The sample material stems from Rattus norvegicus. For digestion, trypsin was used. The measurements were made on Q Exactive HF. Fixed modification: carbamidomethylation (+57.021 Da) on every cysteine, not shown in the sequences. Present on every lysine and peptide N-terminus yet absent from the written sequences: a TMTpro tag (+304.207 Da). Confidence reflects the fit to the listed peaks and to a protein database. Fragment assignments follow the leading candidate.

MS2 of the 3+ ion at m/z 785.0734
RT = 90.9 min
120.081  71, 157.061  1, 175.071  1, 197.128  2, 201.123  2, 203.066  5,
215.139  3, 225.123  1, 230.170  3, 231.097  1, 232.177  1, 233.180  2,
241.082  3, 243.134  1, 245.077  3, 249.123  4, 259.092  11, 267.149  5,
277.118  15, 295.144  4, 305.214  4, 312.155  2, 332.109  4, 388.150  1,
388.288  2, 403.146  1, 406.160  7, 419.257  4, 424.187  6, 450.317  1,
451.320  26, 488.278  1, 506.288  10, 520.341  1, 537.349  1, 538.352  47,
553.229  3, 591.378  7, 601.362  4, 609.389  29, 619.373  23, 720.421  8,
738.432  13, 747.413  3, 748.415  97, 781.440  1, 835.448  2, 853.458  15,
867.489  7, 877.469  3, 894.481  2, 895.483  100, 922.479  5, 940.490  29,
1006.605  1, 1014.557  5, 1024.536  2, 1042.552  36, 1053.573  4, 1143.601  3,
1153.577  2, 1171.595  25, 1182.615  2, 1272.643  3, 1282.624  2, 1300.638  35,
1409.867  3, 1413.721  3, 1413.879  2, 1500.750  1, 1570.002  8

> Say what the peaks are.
{"b5": 895.48, "b4": 748.42, "immonium F": 120.08, "y2": 538.35, "b6": 1042.55, "b8": 1300.64, "y3": 609.39, "y6": 940.49, "y1": 451.32, "b7": 1171.60, "b3": 619.37, "internal EF": 277.12, "y5": 853.46, "y4": 738.43, "internal EE": 259.09, "b2": 506.29, "y4-H2O": 720.42, "internal FEE": 406.16, "a3": 591.38, "a5": 867.49, "internal EFF": 424.19, "internal FF-CO": 267.15, "a6": 1014.56, "y6-H2O": 922.48, "internal SD": 203.07, "internal FF": 295.14, "y7": 1053.57, "b1": 419.26, "whole tag": 305.21, "internal SDE": 332.11, "b3-H2O": 601.36, "internal EF-CO": 249.12, "internal EE-H2O": 241.08, "b5-H2O": 877.47, "internal EFFE": 553.23, "a8": 1272.64, "a7": 1143.60, "internal IE-CO": 215.14, "internal DE": 245.08, "b9": 1413.72, "b6-H2O": 1024.54, "b8-H2O": 1282.62, "b7-H2O": 1153.58, "y5-H2O": 835.45, "y8": 1182.62, "internal SI": 201.12, "y2-H2O": 520.34, "internal FEE-H2O": 388.15, "internal SD-CO": 175.07, "internal SDEA": 403.15, "internal IE": 243.13, "b10": 1500.75, "internal EE-CO": 231.10, "b2-H2O": 488.28, "internal IE-H2O": 225.12}

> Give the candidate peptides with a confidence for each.
1) NSIEFFEEISDEASK, probability 0.99

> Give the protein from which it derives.
Ankyrin 2 (Ank2, F1M5N3), residues 3428 to 3442; it is shared, with other genes numbering 1.